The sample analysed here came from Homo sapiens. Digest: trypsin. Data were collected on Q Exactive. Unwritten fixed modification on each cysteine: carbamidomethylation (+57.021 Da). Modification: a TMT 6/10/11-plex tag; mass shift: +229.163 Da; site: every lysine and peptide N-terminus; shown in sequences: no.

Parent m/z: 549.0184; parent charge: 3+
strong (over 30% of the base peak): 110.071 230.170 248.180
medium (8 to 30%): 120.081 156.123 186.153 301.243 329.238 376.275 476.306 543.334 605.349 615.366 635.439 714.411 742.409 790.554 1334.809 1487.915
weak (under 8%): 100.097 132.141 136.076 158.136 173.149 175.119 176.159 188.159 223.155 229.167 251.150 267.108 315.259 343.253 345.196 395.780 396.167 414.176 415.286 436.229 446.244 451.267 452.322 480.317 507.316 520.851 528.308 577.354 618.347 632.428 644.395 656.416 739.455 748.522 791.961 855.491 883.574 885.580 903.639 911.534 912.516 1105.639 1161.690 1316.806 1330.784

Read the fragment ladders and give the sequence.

The precursor, m/z 549.0184 with charge state 3+, has neutral mass 1644.033 Da.

y series (read from the C-terminus; start 19.018, water plus a proton):
y1 376.275: +357.257 = K(+229.16)
y3 790.554: +414.279 = a gap (could be G + K(+229.16), in either order)
y4 903.639: +113.085 = L/I
y? 1316.806: +413.167 = an unread stretch
Subtract the last y ion from the whole peptide (MH+): 328.23 = V with the terminal +229.16

b series | from N-terminus | start H+ (1.007):
b1 329.238: +328.231 = V with the terminal +229.16
b2 476.306: +147.068 = F
b3 605.349: +129.043 = E
b4 742.409: +137.060 = H
b5 855.491: +113.082 = L/I
b6 912.516: +57.025 = G
Subtract the last b ion from the whole peptide (MH+, less water): 714.51 = maybe K(+229.16) + K(+229.16)

The complement of y 376.275 lies 357.26 from b 912.516: K(+229.16)

This spectrum was matched to VFEHIGKK, which has a computed mass of 1644.033 Da. Telling L from I takes more than these masses.

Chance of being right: 0.99
Identified fragments:
110.071: imm H
120.081: imm F
230.170: cleaved tag
301.243: a1
329.238: b1
376.275: y1
395.780: y3^2
396.167: int FEH-18
414.176: int FEH
452.322: y4^2
476.306: b2
520.851: y5^2
577.354: a3
605.349: b3
714.411: a4
742.409: b4
790.554: y3
855.491: b5
903.639: y4
912.516: b6
1316.806: y7